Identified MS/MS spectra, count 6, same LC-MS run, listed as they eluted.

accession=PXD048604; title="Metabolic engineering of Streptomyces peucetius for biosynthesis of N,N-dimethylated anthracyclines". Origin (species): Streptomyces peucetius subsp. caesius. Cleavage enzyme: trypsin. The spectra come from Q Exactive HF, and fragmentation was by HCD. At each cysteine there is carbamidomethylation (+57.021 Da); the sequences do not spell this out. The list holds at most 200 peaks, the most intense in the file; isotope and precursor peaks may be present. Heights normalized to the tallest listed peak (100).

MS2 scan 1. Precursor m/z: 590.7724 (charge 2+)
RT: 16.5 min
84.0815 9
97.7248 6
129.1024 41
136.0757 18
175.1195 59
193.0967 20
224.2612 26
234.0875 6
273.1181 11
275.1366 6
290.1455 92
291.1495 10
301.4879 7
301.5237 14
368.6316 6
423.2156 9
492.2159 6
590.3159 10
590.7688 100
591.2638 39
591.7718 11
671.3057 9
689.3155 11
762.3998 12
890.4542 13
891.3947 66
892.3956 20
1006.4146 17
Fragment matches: y1+ +R 175.12 | y2+ +D 290.15 | y6+ 689.32 | y7++ +R 423.22 | b4+ 492.22 | b8+ 891.39 | b9+ +D 1006.41 | y2-NH3+ 273.12 | y6-H2O+ 671.31 | a2+ 193.10 | p++ 590.77 | immonium Y 136.08 | y2+ isotope 291.15 | b8+ isotope 892.40
Rank 1: GYDRGQVDDR
Estimated confidence: 0.90
Other possibilities: n/a

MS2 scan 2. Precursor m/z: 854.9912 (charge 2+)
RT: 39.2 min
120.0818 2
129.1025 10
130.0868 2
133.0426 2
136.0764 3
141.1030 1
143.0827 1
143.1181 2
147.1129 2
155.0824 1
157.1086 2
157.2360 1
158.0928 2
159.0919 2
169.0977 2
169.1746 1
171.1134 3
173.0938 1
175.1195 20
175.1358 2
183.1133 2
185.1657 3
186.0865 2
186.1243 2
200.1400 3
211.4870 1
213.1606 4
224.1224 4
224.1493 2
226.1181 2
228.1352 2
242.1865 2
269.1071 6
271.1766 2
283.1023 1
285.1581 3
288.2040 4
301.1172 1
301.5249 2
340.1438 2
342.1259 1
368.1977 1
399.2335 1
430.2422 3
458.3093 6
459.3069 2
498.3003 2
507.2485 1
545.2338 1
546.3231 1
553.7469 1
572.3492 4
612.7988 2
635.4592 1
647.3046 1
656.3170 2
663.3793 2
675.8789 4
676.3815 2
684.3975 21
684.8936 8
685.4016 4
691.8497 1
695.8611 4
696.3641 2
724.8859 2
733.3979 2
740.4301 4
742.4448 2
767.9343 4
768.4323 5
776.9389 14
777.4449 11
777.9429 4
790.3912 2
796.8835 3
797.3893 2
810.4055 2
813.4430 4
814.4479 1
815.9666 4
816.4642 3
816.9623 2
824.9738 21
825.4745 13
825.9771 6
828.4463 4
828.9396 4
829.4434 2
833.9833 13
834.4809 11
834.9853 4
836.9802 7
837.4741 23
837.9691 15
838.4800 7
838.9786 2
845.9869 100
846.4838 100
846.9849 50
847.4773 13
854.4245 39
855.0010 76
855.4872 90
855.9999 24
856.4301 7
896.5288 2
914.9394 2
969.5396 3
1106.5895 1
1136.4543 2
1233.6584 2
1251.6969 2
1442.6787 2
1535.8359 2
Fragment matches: y1+ +R 175.12 | y2+ +L 288.20 | y4+ +AV 458.31 | y6+ +PE 684.40 | y7+ +E 813.44 | y8+ +R 969.54 | b4+ 498.30 | b6+ +IE 740.43 | b7+ +R 896.53 | b13++ 767.93 | y1-H2O+ 157.11 | y1-NH3+ 158.09 | y2-NH3+ 271.18 | y11-NH3++ 675.88 | y12-NH3++ 733.40 | b10-H2O+ 1233.66 | p-H2O++ 845.99 | int. AV-CO 143.12 | int. AV 171.11 | int. VL-CO 185.17 | int. VL 213.16 | int. RIE 399.23 | y11-NH3++ isotope 676.38 | y6+ isotope 685.40 | b13++ isotope 768.43 | y7+ isotope 814.45 | p-H2O++ isotope 846.48 | p-H2O++ 2nd isotope 846.98
Rank 1: LLDRIEREPEAVLR
Estimated confidence: 0.99
Other possibilities: n/a

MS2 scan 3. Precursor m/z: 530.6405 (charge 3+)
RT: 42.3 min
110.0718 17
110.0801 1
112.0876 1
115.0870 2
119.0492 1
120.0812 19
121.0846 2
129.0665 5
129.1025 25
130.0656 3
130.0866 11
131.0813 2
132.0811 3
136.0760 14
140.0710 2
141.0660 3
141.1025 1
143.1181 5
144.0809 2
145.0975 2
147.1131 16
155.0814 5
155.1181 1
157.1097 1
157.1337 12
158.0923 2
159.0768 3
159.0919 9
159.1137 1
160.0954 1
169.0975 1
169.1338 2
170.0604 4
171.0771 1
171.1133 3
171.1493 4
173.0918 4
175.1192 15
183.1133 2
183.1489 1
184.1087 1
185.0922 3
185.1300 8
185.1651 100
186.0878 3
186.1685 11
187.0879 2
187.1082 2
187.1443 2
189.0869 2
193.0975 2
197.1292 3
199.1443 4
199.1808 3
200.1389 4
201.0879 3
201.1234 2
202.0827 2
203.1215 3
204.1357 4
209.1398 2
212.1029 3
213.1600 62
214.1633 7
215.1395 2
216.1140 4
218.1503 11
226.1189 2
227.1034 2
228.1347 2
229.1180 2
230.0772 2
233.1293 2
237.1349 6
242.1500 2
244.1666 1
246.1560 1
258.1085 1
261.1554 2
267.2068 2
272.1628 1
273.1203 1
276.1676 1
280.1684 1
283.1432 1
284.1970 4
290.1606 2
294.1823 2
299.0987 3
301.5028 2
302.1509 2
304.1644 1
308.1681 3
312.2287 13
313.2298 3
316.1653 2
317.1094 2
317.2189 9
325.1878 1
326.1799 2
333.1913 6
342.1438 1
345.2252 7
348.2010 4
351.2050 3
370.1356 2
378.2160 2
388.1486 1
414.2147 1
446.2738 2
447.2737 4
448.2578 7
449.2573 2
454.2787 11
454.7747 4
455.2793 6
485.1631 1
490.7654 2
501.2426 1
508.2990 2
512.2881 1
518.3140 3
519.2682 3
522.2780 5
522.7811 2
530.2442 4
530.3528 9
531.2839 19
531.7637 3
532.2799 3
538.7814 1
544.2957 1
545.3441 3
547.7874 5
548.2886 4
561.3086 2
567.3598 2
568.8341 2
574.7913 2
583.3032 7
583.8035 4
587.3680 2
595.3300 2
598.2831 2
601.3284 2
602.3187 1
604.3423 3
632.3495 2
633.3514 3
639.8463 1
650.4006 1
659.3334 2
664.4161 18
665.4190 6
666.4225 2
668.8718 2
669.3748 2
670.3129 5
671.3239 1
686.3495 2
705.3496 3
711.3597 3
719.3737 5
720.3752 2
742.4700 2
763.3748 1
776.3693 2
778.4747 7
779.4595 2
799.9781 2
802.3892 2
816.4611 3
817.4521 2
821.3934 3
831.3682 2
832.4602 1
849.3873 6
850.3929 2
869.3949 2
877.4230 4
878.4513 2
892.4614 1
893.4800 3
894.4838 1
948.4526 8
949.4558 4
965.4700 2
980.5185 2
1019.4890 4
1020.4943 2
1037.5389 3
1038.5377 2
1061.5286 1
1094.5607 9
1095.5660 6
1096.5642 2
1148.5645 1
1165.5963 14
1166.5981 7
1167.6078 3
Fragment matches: y1+ +K 147.11 | y2+ +A 218.15 | y3+ +V 317.22 | y3++ 159.11 | y4+ +H 454.28 | y5+ +L 567.36 | y6+ +P 664.42 | y8+ +DN 893.48 | y9+ +S 980.52 | y9++ 490.77 | y10+ +G 1037.54 | y10++ 519.27 | y11+ +G 1094.56 | y11++ 547.79 | y12+ +A 1165.60 | y12++ 583.30 | y13++ +I 639.85 | b2+ +LV 213.16 | b3+ +V 312.23 | y1-H2O+ 129.10 | y1-NH3+ 130.09 | y2-H2O+ 200.14 | y2-NH3+ 201.12 | y11-H2O++ 538.78 | y12-NH3+ 1148.56 | y12-NH3++ 574.79 | a2+ 185.17 | int. AG 129.07 | int. VA-CO 143.12 | int. IA-CO 157.13 | int. VA 171.11 | int. VV-CO 171.15 | int. NP-CO 184.11 | int. IA 185.13 | int. AGG 186.09 | int. VV 199.14 | int. GGS 202.08 | int. HV-CO 209.14 | int. NP 212.10 | int. DN 230.08 | int. HV 237.13 | int. IAG 242.15 | int. AGGS 273.12 | int. VIA 284.20 | int. SDN-H2O 299.10 | int. SDN 317.11 | int. NPL 325.19 | int. PLH 348.20 | int. PLHV 447.27 | immonium H 110.07 | a2+ isotope 186.17 | b2+ isotope 214.16 | b3+ isotope 313.23 | y4+ isotope 455.28 | y11++ isotope 548.29 | y12++ isotope 583.80 | y6+ isotope 665.42 | y6+ 2nd isotope 666.42 | y8+ isotope 894.48 | y10+ isotope 1038.54 | y11+ isotope 1095.57 | y11+ 2nd isotope 1096.56 | y12+ isotope 1166.60 | y12+ 2nd isotope 1167.61
Rank 1: LVVIAGGSDNPLHVAK
Estimated confidence: 0.99
Other possibilities: n/a
Probably co-isolated: IYHSGDTGYFPGFK, charge 3, m/z 530.25; its peaks: y2+ 294.18 | y3+ 351.21 | b3+ 414.21 | y4+ 448.26 | b4+ 501.24 | b8+ 831.37

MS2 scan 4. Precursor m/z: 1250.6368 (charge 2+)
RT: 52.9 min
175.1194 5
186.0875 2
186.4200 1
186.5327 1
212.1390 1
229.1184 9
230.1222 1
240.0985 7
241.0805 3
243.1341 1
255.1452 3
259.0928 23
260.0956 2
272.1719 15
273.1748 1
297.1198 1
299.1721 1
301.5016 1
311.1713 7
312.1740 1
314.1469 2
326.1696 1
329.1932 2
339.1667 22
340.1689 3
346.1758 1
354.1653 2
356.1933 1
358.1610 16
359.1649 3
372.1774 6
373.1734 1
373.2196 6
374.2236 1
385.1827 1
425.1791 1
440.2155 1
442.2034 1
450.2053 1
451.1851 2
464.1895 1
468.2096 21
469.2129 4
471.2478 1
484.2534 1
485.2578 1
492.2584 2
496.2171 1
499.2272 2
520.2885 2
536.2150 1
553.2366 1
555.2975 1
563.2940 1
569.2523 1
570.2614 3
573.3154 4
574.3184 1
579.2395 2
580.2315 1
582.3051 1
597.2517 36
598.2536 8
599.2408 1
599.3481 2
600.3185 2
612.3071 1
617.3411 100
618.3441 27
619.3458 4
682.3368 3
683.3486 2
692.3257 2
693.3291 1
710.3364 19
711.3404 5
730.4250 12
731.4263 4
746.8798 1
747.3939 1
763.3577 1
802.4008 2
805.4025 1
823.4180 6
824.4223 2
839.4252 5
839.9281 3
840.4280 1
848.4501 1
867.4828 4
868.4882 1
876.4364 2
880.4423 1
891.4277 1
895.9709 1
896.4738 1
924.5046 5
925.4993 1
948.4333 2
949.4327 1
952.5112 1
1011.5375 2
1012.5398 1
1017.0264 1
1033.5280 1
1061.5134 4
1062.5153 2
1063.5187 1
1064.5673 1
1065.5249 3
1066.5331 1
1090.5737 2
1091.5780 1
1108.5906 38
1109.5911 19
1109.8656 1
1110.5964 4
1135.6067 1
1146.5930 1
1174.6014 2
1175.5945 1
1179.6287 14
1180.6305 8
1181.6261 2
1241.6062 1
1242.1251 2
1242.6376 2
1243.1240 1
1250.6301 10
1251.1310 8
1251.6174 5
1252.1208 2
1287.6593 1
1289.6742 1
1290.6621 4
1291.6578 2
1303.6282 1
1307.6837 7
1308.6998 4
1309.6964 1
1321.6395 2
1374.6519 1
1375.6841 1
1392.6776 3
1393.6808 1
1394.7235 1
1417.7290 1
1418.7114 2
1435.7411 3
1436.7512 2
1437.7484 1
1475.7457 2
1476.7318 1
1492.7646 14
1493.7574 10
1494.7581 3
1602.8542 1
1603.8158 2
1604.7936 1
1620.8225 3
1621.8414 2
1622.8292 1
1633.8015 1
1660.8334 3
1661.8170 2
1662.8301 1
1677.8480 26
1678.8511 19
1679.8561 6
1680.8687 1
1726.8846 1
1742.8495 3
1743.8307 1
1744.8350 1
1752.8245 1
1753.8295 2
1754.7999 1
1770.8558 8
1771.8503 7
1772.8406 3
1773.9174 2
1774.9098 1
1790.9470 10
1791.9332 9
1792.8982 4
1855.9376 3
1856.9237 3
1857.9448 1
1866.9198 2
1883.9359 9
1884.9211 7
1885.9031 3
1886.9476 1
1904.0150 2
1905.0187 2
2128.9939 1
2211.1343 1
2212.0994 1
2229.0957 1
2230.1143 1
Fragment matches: y1+ +R 175.12 | y2+ +P 272.17 | y3+ +T 373.22 | y4+ +F 520.29 | y5+ +P 617.34 | y6+ +I 730.43 | y7+ +H 867.48 | y8+ +G 924.50 | y9+ +S 1011.54 | y10+ +P 1108.59 | y11+ +A 1179.63 | y12+ +Q 1307.68 | y13+ +Q 1435.74 | y14+ +G 1492.76 | y14++ 746.88 | y15+ +Q 1620.82 | y16+ +G 1677.85 | y16++ 839.43 | y17+ +I 1790.95 | y17++ 895.97 | y18+ +I 1904.02 | y18++ 952.51 | y19++ +E 1017.03 | b2+ +[-17.0265]-QQ 240.10 | b3+ +V 339.17 | b4+ +E 468.21 | b5+ +E 597.25 | b6+ +I 710.34 | b7+ +I 823.42 | b8+ +G 880.44 | b10+ +QG 1065.52 | b12+ +QQ 1321.64 | b13+ +A 1392.68 | b17+ 1770.86 | b18+ +I 1883.94 | b21+ +PFT 2229.10 | y2-NH3+ 255.15 | y3-NH3+ 356.19 | y5-NH3+ 600.32 | y10-H2O+ 1090.57 | y12-H2O+ 1289.67 | y12-NH3+ 1290.66 | y13-H2O+ 1417.73 | y13-NH3+ 1418.71 | y14-NH3+ 1475.75 | y15-NH3++ 802.40 | y16-NH3+ 1660.83 | y17-NH3+ 1773.92 | b4-NH3+ 451.19 | b5-H2O+ 579.24 | b5-NH3+ 580.23 | b6-H2O+ 692.33 | b7-H2O+ 805.40 | b12-H2O+ 1303.63 | b17-H2O+ 1752.82 | b17-NH3+ 1753.83 | a3+ 311.17 | a4+ 440.22 | a6+ 682.34 | a17+ 1742.85 | a18+ 1855.94 | p-NH3++ 1242.13 | p++ 1250.63 | int. GQ 186.09 | int. VE 229.12 | int. EE-H2O 241.08 | int. EI 243.13 | int. EE 259.09 | int. IGQ 299.17 | int. QGQ 314.15 | int. PFT 346.18 | int. EEI-H2O 354.17 | int. VEE 358.16 | int. EEI 372.18 | int. GQQA 385.18 | int. QGQQ 442.20 | int. VEEI 471.25 | int. EEII 485.26 | int. PSGHI 492.26 | int. VE isotope 230.12 | int. EE isotope 260.10 | y2+ isotope 273.17 | a3+ isotope 312.17 | b3+ isotope 340.17 | int. VEE isotope 359.16 | y3+ isotope 374.22 | b4+ isotope 469.21 | b5+ isotope 598.25 | y5+ isotope 618.34 | y5+ 2nd isotope 619.35 | b6-H2O+ isotope 693.33 | b6+ isotope 711.34 | y6+ isotope 731.43 | b7+ isotope 824.42 | y16++ isotope 839.93 | y16++ 2nd isotope 840.43 | y7+ isotope 868.49 | y17++ isotope 896.47 | y9+ isotope 1012.54 | b10+ isotope 1066.53 | y10-H2O+ isotope 1091.58 | y10+ isotope 1109.59 | y10+ 2nd isotope 1110.60 | y11+ isotope 1180.63 | y11+ 2nd isotope 1181.63 | p-NH3++ isotope 1242.64 | p++ isotope 1251.13 | y12-NH3+ isotope 1291.66 | b13+ isotope 1393.68 | y13+ isotope 1436.75 | y13+ 2nd isotope 1437.75 | y14+ isotope 1493.76 | y14+ 2nd isotope 1494.76 | y16+ isotope 1678.85 | y16+ 2nd isotope 1679.86 | y16+ 3rd isotope 1680.87 | b17+ isotope 1771.85 | b17+ 2nd isotope 1772.84 | y17-NH3+ isotope 1774.91 | y18+ isotope 1905.02 | b21+ isotope 2230.11
Rank 1: [-17.0265]-QQVEEIIGQGQQAPSGHIPFTPR
Estimated confidence: 0.99
Other possibilities: n/a

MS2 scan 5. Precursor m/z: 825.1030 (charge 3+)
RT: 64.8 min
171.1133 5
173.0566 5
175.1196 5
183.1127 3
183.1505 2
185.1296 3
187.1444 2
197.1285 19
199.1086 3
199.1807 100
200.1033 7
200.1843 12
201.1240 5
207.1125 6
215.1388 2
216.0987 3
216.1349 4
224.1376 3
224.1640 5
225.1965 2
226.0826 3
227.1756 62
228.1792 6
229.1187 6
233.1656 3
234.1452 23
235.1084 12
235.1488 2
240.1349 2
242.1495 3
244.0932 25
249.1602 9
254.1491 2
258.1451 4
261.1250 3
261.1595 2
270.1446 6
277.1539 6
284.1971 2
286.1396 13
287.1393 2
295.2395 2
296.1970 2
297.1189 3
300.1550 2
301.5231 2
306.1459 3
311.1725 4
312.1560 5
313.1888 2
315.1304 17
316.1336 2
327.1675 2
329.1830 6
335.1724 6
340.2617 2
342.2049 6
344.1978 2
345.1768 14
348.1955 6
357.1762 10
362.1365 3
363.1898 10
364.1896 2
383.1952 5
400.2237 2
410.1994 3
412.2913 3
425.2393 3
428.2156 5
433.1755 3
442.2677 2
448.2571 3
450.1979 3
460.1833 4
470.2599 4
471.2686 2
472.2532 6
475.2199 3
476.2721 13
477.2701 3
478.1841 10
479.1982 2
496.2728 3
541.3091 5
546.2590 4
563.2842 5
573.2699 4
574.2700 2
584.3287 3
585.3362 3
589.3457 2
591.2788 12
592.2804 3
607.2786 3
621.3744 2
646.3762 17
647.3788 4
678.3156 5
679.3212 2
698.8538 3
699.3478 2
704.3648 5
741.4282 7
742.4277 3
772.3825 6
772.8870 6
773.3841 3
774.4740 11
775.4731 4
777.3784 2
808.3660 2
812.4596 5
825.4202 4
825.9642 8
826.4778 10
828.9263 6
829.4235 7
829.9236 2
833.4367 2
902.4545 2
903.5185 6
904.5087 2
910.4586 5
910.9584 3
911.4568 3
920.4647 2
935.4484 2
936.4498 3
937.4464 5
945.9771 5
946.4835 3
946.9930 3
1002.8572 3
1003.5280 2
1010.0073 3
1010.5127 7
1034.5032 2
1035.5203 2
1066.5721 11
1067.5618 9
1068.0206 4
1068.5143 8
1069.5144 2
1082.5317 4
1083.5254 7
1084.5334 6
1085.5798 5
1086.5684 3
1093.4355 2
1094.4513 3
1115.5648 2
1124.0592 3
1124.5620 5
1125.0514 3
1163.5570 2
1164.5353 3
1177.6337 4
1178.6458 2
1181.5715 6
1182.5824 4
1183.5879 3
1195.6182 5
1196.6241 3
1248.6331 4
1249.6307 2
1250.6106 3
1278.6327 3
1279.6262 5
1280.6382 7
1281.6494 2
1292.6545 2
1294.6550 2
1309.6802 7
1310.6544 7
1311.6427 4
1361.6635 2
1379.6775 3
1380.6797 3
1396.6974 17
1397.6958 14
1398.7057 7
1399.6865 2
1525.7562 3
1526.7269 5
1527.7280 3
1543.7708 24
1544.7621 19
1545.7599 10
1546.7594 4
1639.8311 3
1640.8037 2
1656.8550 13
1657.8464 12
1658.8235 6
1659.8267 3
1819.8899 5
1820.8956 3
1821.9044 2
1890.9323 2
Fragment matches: y2+ +SK 234.15 | y3+ +E 363.19 | y4+ +I 476.27 | y5+ +L 589.35 | y6+ +G 646.38 | y7+ +K 774.47 | y8+ +E 903.52 | y9+ +Y 1066.57 | y10+ +E 1195.62 | y11+ +N 1309.68 | y12+ +S 1396.70 | y12++ 698.85 | y13+ +F 1543.77 | y13++ 772.38 | y14+ +L 1656.86 | y14++ 828.93 | y15+ +Y 1819.89 | y15++ 910.46 | y16+ +A 1890.93 | y16++ 945.98 | y18++ +GA 1010.01 | y20++ +LD 1124.06 | b2+ +IL 227.18 | b3+ +L 340.26 | y2-H2O+ 216.13 | y3-H2O+ 345.18 | y11-NH3+ 1292.65 | y12-NH3+ 1379.68 | y13-H2O+ 1525.76 | y13-NH3+ 1526.73 | y14-NH3+ 1639.83 | y20-NH3++ 1115.56 | a2+ 199.18 | int. GL 171.11 | int. DG 173.06 | int. GAA 200.10 | int. LD-CO 201.12 | int. AY-CO 207.11 | int. NE-CO 216.10 | int. NE-H2O 226.08 | int. LD 229.12 | int. LF-CO 233.17 | int. AY 235.11 | int. EK-H2O 240.13 | int. NE 244.09 | int. YL-CO 249.16 | int. EK 258.15 | int. LF 261.16 | int. YL 277.15 | int. GLI 284.20 | int. LDG 286.14 | int. AAY 306.15 | int. DGAA 315.13 | int. LLD 342.20 | int. LDGA 357.18 | int. KGLI 412.29 | a2+ isotope 200.18 | b2+ isotope 228.18 | y2+ isotope 235.15 | int. DGAA isotope 316.13 | y3+ isotope 364.19 | y6+ isotope 647.38 | y13++ isotope 772.89 | y13++ 2nd isotope 773.38 | y7+ isotope 775.47 | y14++ isotope 829.42 | y14++ 2nd isotope 829.92 | y15++ isotope 910.96 | y15++ 2nd isotope 911.46 | y16++ isotope 946.48 | y16++ 2nd isotope 946.99 | y18++ isotope 1010.51 | y20++ isotope 1124.56 | y10+ isotope 1196.62 | y12-NH3+ isotope 1380.68 | y12+ isotope 1397.70 | y12+ 2nd isotope 1398.71 | y13-NH3+ isotope 1527.73 | y13+ isotope 1544.76 | y13+ 2nd isotope 1545.76 | y13+ 3rd isotope 1546.76 | y14+ isotope 1657.85 | y15+ isotope 1820.90 | y15+ 2nd isotope 1821.90
Rank 1: ILLDGAAYLFSNEYEKGLIESK
Estimated confidence: 0.99
Other possibilities: n/a
Probably co-isolated: AGTSVDFDGNEVPVFGTVAEAMEK, charge 3, m/z 824.05; its peaks: y5+ 607.28 | y6+ 678.32 | y7+ 777.38 | y9+ 935.45 | y12+ 1278.63

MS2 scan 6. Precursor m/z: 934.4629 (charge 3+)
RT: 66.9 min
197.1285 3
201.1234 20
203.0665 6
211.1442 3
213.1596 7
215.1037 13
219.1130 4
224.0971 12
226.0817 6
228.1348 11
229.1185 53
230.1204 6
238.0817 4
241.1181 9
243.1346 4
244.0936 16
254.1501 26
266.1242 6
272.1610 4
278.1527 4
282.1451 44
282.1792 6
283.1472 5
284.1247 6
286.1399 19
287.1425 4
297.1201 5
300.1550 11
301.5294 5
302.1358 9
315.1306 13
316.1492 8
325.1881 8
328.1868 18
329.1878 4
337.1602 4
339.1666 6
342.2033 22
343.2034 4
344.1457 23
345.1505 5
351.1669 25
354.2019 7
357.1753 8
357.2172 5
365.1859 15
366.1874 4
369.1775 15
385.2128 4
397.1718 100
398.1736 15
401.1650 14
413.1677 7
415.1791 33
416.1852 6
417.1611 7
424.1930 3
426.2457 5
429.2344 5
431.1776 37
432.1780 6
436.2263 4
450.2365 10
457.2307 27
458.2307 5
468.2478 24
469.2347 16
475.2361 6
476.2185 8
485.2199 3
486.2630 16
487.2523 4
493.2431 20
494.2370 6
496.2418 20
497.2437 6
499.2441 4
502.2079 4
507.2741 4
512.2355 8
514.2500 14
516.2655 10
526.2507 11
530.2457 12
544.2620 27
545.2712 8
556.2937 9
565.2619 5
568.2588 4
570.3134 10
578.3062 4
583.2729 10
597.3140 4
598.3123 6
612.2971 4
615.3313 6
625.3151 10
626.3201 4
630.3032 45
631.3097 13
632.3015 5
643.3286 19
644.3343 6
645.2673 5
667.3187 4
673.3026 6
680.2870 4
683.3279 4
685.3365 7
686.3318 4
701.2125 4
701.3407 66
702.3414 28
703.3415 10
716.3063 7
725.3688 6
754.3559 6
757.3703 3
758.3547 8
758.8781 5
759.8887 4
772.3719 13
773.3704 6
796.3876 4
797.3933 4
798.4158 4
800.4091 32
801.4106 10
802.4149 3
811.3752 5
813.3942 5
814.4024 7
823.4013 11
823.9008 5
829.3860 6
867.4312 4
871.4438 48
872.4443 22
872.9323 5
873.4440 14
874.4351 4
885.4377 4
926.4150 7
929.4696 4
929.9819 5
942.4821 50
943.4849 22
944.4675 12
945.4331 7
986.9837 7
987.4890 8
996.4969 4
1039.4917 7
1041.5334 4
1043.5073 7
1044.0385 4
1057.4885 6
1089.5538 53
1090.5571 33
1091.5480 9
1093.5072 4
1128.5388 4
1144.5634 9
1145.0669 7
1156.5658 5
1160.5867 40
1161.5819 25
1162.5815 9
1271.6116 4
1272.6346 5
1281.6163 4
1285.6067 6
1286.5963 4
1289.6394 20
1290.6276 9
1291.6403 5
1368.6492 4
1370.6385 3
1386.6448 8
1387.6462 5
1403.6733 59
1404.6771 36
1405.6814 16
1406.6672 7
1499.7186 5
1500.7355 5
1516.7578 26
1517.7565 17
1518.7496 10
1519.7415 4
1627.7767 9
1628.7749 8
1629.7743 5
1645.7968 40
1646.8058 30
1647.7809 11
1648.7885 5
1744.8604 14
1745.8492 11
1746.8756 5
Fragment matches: y2+ +MK 278.15 | y3+ +S 365.19 | y4+ +Q 493.24 | y5+ +H 630.30 | y6+ +A 701.34 | y6++ 351.17 | y7+ +V 800.41 | y8+ +A 871.44 | y8++ 436.23 | y9+ +A 942.48 | y10+ +F 1089.55 | y11+ +A 1160.59 | y12+ +E 1289.64 | y13+ +N 1403.67 | y14+ +I 1516.76 | y14++ 758.88 | y15+ +E 1645.80 | y15++ 823.40 | y16+ +V 1744.86 | y16++ 872.93 | y17++ +L 929.47 | y18++ +D 986.98 | y21++ +SDL 1144.56 | b3+ +EGL 300.16 | b4+ +D 415.18 | b5+ +V 514.25 | b7+ +SD 716.31 | b8+ +L 829.39 | b10+ +DL 1057.49 | b11+ +V 1156.57 | b12+ +E 1285.61 | y4-H2O+ 475.24 | y4-NH3+ 476.22 | y5-H2O+ 612.30 | y6-H2O+ 683.33 | y12-H2O+ 1271.61 | y13-NH3+ 1386.64 | y14-NH3+ 1499.72 | y15-H2O+ 1627.78 | y15-H2O++ 814.40 | b3-H2O+ 282.15 | b4-H2O+ 397.17 | b5-H2O+ 496.24 | b6-H2O+ 583.27 | b8-H2O+ 811.38 | b9-H2O+ 926.42 | b10-H2O+ 1039.49 | a3+ 272.16 | int. LD-CO 201.12 | int. SD 203.07 | int. LV 213.16 | int. DV 215.10 | int. AF 219.11 | int. NE-H2O 226.08 | int. IN 228.13 | int. LD 229.12 | int. EI 243.13 | int. NE 244.09 | int. HQ 266.12 | int. DVS-H2O 284.12 | int. GLD 286.14 | int. NEA-H2O 297.12 | int. DVS 302.14 | int. NEA 315.13 | int. SDL 316.15 | int. LDV 328.19 | int. AHQ 337.16 | int. EIN-H2O 339.17 | int. LDL 342.20 | int. DLD 344.15 | int. EIN 357.18 | int. DVSD 417.16 | int. AHQS 424.19 | int. SDLD 431.18 | int. DLDL 457.23 | int. LD isotope 230.12 | b3-H2O+ isotope 283.15 | int. GLD isotope 287.14 | int. LDV isotope 329.19 | int. LDL isotope 343.20 | int. DLD isotope 345.15 | y3+ isotope 366.19 | b4-H2O+ isotope 398.17 | b4+ isotope 416.19 | int. SDLD isotope 432.18 | int. DLDL isotope 458.23 | b5-H2O+ isotope 497.24 | y5+ isotope 631.31 | y6+ isotope 702.34 | y6+ 2nd isotope 703.34 | y7+ isotope 801.41 | y7+ 2nd isotope 802.41 | y15++ isotope 823.90 | y8+ isotope 872.44 | y8+ 2nd isotope 873.44 | y9+ isotope 943.48 | y18++ isotope 987.49 | y10+ isotope 1090.56 | y21++ isotope 1145.07 | y11+ isotope 1161.58 | y11+ 2nd isotope 1162.58 | y13-NH3+ isotope 1387.65 | y13+ isotope 1404.68 | y13+ 2nd isotope 1405.68 | y14+ isotope 1517.76 | y14+ 2nd isotope 1518.75 | y14+ 3rd isotope 1519.74 | y15-H2O+ isotope 1628.77 | y15-H2O+ 2nd isotope 1629.77 | y15+ isotope 1646.81 | y16+ isotope 1745.85
Rank 1: EGLDVSDLDLVEINEAFAAVAHQSMK
Estimated confidence: 0.99
Other possibilities: n/a